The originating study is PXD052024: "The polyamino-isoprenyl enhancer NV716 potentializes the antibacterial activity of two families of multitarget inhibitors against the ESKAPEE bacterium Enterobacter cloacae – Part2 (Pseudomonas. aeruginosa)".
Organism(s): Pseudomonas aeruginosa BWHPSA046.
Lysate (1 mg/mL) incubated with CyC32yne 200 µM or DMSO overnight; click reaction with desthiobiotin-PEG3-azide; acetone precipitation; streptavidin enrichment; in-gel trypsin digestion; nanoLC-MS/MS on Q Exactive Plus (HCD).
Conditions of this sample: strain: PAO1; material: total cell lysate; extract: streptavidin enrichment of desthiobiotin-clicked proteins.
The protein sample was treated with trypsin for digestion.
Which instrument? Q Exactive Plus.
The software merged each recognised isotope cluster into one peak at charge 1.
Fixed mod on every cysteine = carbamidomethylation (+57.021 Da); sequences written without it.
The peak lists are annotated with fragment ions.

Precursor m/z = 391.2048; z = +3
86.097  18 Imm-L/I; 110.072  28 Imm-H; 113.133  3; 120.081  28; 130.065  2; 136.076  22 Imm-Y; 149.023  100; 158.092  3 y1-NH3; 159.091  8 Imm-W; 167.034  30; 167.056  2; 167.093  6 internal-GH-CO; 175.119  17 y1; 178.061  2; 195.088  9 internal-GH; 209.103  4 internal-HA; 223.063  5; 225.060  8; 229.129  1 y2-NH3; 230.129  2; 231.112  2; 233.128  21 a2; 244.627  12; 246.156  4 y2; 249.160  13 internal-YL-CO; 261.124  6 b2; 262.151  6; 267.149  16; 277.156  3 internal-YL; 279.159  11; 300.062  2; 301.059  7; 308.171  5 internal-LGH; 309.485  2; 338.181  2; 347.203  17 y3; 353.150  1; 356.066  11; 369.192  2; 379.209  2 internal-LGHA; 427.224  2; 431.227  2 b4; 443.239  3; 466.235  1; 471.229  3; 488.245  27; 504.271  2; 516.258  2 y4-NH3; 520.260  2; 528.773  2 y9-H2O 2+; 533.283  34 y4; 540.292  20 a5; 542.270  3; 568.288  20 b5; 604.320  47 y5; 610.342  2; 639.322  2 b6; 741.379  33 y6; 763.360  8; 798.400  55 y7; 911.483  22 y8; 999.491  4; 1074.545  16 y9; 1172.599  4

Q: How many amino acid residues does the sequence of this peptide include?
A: It contains 10 residues.

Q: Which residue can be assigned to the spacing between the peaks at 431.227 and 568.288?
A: Observed difference: 137.061. Matching residue: histidine (H). Residue mass: 137.059.

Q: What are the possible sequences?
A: PYLGHAWTAR, 99%

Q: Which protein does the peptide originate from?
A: 2-oxoglutarate dehydrogenase E1 component (sucA, A0A0C7CYR7), residues 543 to 552; it is shared, with other genes numbering 3.

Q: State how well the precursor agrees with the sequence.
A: By calculation the m/z is 391.2051, which means an error of -0.7 ppm.